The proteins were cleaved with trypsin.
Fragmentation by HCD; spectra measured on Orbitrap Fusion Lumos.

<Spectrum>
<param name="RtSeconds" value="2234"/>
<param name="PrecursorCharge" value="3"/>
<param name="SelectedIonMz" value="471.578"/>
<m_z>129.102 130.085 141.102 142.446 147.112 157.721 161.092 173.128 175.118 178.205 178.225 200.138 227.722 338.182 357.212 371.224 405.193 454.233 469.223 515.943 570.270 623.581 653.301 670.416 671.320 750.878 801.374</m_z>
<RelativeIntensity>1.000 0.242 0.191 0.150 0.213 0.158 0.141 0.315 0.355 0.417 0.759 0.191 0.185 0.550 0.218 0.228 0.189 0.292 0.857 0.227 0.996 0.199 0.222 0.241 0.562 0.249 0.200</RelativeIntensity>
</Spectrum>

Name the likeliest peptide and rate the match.
KLEK(gg)ETTMYR (95%)

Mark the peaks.
175.118 = y_1 | 338.182 = y_2 | 371.224 = b_3 | 469.223 = y_3 | 570.270 = y_4 | 653.301 = y_5-H2O | 671.320 = y_5